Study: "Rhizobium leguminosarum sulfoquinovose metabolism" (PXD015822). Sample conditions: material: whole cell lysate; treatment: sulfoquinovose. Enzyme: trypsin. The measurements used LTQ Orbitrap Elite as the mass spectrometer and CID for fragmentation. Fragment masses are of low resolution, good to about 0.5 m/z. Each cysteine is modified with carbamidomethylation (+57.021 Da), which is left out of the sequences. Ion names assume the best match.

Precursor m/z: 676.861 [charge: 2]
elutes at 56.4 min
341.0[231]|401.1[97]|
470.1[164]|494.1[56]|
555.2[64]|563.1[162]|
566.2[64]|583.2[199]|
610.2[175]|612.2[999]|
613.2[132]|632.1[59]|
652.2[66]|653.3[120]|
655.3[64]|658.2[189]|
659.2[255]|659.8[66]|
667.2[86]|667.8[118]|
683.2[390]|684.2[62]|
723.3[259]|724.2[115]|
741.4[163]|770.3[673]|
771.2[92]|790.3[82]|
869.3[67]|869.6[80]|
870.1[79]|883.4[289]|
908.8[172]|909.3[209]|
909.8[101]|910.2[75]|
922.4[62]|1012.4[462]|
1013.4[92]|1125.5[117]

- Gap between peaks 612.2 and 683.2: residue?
  They sit 71.0 apart, and that matches alanine (A) (residue mass 71.0).

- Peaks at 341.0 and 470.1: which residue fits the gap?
  Observed difference: 129.1. Matching residue: glutamate (E). Residue mass: 129.0.

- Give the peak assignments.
  y3 401.1 | y5 612.2 | y6 683.2 | y7 770.3 | y8 883.4 | y9 1012.4 | y10 1125.5 | y10(2+) 563.1 | b3 341.0 | b4 470.1 | b5 583.2 | b7 741.4 | b5-17 566.2 | b6-18 652.2 | b6-17 653.3 | b7-18 723.3 | a5 555.2 | p-18(2+) 667.8 | y5 M+1 613.2 | y6 M+1 684.2 | y7 M+1 771.2 | y9 M+1 1013.4

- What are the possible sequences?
  NLIEISAPNPER
Reliability: firm

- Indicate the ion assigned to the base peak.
  The peak at m/z 612.2 comes from y5, that is, the last 5 residues (PNPER), charge 1+.

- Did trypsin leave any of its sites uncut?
  Missed sites: 0.

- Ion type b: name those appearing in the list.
  b3, b4, b5 and b7.

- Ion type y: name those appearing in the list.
  y3, y5, y6, y7, y8, y9 and y10.